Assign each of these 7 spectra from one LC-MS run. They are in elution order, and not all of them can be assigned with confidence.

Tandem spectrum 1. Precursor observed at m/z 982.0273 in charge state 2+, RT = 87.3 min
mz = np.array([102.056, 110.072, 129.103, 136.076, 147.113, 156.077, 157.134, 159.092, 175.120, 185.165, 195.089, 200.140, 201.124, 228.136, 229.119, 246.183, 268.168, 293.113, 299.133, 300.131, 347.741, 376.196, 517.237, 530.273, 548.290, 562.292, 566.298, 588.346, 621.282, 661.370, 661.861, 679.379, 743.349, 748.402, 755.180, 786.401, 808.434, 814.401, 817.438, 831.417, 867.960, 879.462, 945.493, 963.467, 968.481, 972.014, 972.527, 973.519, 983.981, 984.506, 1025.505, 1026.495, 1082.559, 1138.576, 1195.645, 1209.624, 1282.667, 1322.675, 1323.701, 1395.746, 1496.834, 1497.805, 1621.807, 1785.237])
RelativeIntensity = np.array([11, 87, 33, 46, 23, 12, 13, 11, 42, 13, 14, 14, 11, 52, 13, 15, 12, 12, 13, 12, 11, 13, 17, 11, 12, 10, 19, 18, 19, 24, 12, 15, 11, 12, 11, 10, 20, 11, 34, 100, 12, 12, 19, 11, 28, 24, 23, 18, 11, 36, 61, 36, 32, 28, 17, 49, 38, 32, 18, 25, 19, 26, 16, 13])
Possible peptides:
- LNINGGAIALGHPLGC[Carbamidomethyl]TGAR via the M+1 peak [confident, 99%]
Fragment matches: immonium H 110.072, y1 175.120, int(GH) 195.089, a2 200.140, b2 228.136, int(PLG) 268.168, int(NGGA) 300.131, y6 621.282, y13++ 661.861, y8-NH3 814.401, y8 831.417, y18++ 867.960, y9 968.481, precursor-H2O++ 972.527, y10 1025.505, y11 1138.576, y12 1209.624, y17 1621.807

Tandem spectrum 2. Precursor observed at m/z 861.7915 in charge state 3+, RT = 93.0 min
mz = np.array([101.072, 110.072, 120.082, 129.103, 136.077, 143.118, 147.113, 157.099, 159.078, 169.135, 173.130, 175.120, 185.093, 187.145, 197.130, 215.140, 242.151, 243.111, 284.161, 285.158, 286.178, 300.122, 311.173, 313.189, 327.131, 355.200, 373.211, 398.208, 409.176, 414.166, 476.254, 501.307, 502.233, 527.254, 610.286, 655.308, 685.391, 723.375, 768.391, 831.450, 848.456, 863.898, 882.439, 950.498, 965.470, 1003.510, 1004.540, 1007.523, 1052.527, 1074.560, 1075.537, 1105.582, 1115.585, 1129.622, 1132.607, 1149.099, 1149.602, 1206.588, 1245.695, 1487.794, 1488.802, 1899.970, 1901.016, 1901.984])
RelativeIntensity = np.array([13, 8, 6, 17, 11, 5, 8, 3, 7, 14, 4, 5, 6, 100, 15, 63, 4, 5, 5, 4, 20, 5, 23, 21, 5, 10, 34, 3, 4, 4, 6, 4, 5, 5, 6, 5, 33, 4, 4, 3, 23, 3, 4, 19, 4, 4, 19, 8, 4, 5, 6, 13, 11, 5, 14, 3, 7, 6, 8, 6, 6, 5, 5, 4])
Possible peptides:
- TLASPVNPSDINQIQGVYPSKPEK via the M+1 peak [confident, 99%]
Fragment matches: immonium Q 101.072, y1-H2O 129.103, immonium Y 136.077, y1 147.113, int(GV) 157.099, int(AS) 159.078, int(SP) 185.093, a2 187.145, b2-H2O 197.130, b2 215.140, y4-H2O++ 242.151, int(NQ) 243.111, int(SPV) 284.161, int(QGV) 285.158, b3 286.178, int(PSD) 300.122, int(PVN) 311.173, int(PSK) 313.189, b4-H2O 355.200, b4 373.211, int(SPVN) 398.208, int(NPSD) 414.166, int(YPSK) 476.254, y4 501.307, int(PVNPSD) 610.286, int(PSDINQ) 655.308, y6 685.391, y7 848.456, y17++ 950.498, b10-NH3 965.470, y9 1004.540, y18++ 1007.523, b21++ 1105.582, y10-NH3 1115.585, y10 1132.607, y21++ 1149.099, y21++ isotope 1149.602, y11 1245.695, y13 1487.794, y13 isotope 1488.802

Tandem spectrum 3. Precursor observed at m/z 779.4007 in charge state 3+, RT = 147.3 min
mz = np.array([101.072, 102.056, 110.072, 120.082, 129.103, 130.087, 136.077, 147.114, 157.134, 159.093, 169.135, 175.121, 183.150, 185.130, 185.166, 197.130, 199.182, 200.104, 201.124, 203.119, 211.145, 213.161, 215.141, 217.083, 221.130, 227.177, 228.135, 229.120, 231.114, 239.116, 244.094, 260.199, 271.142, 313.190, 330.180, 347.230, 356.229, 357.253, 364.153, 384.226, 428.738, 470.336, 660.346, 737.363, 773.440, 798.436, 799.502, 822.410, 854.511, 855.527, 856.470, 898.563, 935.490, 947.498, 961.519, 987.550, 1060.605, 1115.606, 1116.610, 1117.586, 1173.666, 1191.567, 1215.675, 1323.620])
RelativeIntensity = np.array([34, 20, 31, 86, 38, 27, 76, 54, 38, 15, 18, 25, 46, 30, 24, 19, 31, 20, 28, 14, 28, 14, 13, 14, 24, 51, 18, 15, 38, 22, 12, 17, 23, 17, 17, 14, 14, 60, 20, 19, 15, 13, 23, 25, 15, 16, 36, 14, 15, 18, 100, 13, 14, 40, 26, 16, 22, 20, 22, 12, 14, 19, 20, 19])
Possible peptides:
- TFDLLQSNGFDQLPVLNNSGR via the M+1 peak [possible, 45%]
- none of these [possible, 55%]
Fragment matches: immonium Q 101.072, immonium F 120.082, y1 175.121, a2 221.130, b2-H2O 231.114, b3 364.153, y8++ 428.738, y6 660.346, y8 856.470

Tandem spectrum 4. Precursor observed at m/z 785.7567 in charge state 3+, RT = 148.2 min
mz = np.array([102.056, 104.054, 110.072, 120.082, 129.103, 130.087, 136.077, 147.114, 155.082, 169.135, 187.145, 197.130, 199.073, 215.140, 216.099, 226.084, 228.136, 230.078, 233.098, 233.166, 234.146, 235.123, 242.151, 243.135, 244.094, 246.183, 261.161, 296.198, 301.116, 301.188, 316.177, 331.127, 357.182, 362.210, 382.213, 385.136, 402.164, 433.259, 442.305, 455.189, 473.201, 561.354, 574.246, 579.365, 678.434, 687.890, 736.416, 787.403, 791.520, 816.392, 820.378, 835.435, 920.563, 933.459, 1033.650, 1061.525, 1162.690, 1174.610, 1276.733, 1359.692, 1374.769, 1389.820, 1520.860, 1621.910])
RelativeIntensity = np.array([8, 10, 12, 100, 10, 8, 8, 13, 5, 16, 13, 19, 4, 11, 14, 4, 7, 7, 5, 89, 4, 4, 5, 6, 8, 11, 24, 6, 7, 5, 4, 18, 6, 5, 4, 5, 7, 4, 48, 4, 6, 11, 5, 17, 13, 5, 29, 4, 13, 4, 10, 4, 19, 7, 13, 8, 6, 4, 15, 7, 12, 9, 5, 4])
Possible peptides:
- FITNDAATMLNELEIVHPVVK via the M+1 peak [confident, 98%]
Fragment matches: immonium E 102.056, immonium M 104.054, immonium H 110.072, immonium F 120.082, y1-H2O 129.103, y1-NH3 130.087, y1 147.114, int(PV-CO) 169.135, int(IT-CO) 187.145, int(PV) 197.130, int(IT) 215.140, int(TN) 216.099, int(NE-H2O) 226.084, int(LN) 228.136, int(ND) 230.078, int(TM) 233.098, a2 233.166, int(HP) 235.123, int(EL) 243.135, int(NE) 244.094, y2 246.183, b2 261.161, int(PVV) 296.198, int(NDA) 301.116, int(TND) 331.127, int(LNE) 357.182, b3 362.210, int(TNDA) 402.164, int(VHPV) 433.259, y4 442.305, y5 579.365, y6 678.434, y7 791.520, b8-H2O 816.392, y8 920.563, y9 1033.650, y10 1162.690, y11 1276.733, y12 1389.820, y13 1520.860, y14 1621.910

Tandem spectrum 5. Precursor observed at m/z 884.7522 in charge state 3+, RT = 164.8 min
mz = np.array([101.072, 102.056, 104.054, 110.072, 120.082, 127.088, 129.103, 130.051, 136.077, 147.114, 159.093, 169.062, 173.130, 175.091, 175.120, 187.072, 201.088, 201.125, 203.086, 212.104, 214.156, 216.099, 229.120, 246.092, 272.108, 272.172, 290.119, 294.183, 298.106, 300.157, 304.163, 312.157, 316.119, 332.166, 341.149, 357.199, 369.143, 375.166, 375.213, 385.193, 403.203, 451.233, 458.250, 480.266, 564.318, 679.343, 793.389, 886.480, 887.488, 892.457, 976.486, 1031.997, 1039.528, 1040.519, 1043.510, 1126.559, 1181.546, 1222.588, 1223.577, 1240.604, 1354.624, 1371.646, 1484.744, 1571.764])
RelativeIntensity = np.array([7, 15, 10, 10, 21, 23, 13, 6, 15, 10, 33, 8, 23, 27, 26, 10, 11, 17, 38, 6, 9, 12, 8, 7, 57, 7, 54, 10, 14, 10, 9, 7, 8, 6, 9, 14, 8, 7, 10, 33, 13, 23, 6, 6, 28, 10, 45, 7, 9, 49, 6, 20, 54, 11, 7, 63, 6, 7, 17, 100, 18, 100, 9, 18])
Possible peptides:
- EGEAWEAVLTHTFN[Deamidated]SEQLEWFK [possible, 60%]
- EGEAWEAVLTHTFNSEQ[Deamidated]LEWFK [unlikely, 20%]
- none of these [unlikely, 20%]
Fragment matches for the leading candidate: immonium Q 101.072, a1 102.056, immonium H 110.072, immonium F 120.082, y1-H2O 129.103, y1 147.114, immonium W 159.093, b2-H2O 169.062, b2 187.072, y2 294.183, b3-H2O 298.106, b3 316.119, b4-H2O 369.143, y3 480.266, y17-NH3++ 1031.997, y17++ 1040.519, y9 1181.546, b11 1223.577

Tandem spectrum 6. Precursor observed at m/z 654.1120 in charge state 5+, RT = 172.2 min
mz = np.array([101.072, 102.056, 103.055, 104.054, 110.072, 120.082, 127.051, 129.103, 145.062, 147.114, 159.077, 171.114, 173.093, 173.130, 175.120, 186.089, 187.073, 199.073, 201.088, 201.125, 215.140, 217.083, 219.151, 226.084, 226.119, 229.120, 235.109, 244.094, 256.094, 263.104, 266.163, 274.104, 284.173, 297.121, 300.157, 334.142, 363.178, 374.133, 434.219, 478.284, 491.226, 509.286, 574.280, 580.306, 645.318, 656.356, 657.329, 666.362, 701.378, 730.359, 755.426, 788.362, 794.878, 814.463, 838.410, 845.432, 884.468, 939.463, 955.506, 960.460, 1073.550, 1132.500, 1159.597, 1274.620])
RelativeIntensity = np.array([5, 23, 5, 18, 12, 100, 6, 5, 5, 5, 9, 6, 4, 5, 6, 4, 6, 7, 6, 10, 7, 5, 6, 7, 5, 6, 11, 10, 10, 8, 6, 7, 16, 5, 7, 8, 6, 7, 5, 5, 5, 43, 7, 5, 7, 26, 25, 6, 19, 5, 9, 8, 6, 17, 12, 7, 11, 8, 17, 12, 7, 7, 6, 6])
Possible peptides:
- LGLSGGGDMAGSEIADFVENADGFAEVFPQHK via the M+1 peak [probable, 90%]
Fragment matches: immonium Q 101.072, immonium E 102.056, immonium M 104.054, immonium H 110.072, immonium F 120.082, int(SG-H2O) 127.051, y1-H2O 129.103, int(SG) 145.062, y1 147.114, int(AD-CO) 159.077, b2 171.114, int(AE-CO) 173.093, int(LS-CO) 173.130, int(NA) 186.089, int(AD) 187.073, int(SE-H2O) 199.073, int(AE) 201.088, int(LS) 201.125, int(SE) 217.083, int(EN-H2O) 226.084, int(PQ) 226.119, int(VE) 229.120, int(DF-CO) 235.109, int(EN) 244.094, int(GSE-H2O) 256.094, int(DF) 263.104, y2-H2O 266.163, int(GSE) 274.104, y2 284.173, int(IAD) 300.157, int(ADF) 334.142, int(PQH) 363.178, y4 509.286, y10++ 580.306, y5 656.356, b8 657.329, y13++ 730.359, y6 755.426, b9 788.362, y14++ 794.878, y7 884.468, y8 955.506, b13 1132.500, y10 1159.597, y11 1274.620

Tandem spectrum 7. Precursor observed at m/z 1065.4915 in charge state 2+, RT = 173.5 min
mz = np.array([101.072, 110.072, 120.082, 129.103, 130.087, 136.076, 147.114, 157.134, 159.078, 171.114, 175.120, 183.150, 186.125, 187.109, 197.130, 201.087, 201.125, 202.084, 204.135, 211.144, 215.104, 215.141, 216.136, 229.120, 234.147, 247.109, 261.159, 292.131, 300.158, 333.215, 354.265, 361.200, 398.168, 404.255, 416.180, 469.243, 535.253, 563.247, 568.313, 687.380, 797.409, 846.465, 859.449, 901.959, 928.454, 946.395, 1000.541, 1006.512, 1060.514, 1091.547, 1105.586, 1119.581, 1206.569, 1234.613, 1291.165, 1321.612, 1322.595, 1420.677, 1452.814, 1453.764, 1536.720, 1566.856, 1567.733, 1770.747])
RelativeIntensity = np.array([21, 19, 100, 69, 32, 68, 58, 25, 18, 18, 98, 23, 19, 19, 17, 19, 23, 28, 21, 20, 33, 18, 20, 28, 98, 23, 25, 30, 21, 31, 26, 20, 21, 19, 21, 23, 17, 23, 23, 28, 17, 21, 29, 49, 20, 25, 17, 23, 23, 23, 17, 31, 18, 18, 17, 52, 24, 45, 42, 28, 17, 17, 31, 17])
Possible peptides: unknown

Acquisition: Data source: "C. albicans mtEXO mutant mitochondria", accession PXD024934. In terms of species, the sample is from Candida albicans. The study examines how loss of the main mitochondrial RNA-degrading complex (mtEXO) changes the mitochondrial proteome of Candida albicans. Proteins from mitochondria isolated from mutant and control strains were compared by LC-MS/MS. The sample: material: isolated mitochondria; extract: FASP trypsin digest. Proteins were cut into peptides with trypsin. Precursors were fragmented using HCD; instrument: LTQ Orbitrap Elite.